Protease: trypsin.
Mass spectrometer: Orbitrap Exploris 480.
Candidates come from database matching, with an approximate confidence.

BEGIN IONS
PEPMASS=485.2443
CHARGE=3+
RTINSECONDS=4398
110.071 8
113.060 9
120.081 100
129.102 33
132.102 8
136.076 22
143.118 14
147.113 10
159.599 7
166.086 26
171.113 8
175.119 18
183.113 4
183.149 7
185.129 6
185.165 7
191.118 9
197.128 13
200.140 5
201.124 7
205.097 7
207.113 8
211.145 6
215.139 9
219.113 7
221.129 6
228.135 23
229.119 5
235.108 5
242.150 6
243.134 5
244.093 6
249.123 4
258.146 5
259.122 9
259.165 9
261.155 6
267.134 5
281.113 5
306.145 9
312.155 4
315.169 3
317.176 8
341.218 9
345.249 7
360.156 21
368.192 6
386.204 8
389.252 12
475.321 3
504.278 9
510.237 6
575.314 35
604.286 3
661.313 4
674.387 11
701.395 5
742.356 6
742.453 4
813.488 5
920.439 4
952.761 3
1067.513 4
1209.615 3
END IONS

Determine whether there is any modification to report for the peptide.
No.

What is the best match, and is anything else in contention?
AFAPFDMVADTLR
Certainty: very high, 99%

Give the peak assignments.
120.081 is immonium F, 575.314 is y5, 360.156 is internal-PFD, 175.119 is y1, 389.252 is y3, 674.387 is y6, 191.118 is a2, 504.278 is y4, 219.113 is b2, 1067.513 is y9

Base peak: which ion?
The signal at m/z 120.081 is annotated immonium F: the immonium ion of phenylalanine.

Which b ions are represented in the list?
b2.

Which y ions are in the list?
y1, y3, y4, y5, y6 and y9.